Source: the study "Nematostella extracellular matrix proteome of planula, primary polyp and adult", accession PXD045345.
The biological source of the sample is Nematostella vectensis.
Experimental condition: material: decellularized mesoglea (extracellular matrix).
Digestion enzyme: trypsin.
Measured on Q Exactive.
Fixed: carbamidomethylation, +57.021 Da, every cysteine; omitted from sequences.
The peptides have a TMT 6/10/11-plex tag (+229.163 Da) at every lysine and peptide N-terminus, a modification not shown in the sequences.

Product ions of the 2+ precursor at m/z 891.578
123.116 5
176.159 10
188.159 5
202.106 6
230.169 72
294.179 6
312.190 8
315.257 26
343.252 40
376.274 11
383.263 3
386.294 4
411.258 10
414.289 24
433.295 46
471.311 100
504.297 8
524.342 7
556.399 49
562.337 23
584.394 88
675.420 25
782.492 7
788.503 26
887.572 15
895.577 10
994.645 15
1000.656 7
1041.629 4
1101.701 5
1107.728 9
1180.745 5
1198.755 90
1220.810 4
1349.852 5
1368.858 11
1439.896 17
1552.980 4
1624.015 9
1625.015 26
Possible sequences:
1. IAGIPTLVLLEGK [99%]
Modified residues: only the fixed ones
Cleavages seen: 12 of 12
Residues whose order the peaks leave open: none
Fragment assignments:
230.17 → tag ion
294.18 → int IPT-H2O
312.19 → int IPT
315.26 → a(1)
343.25 → b(1)
376.27 → y(1)
386.29 → a(2)
411.26 → int PTLV
414.29 → b(2)
433.30 → y(2)
471.31 → b(3)
524.34 → int PTLVL
556.40 → a(4)
562.34 → y(3)
584.39 → b(4)
675.42 → y(4)
782.49 → b(6)
788.50 → y(5)
887.57 → y(6)
895.58 → b(7)
994.65 → b(8)
1000.66 → y(7)
1101.70 → y(8)
1107.73 → b(9)
1180.75 → y(9)-H2O
1198.76 → y(9)
1220.81 → b(10)
1349.85 → b(11)
1368.86 → y(11)
1439.90 → y(12)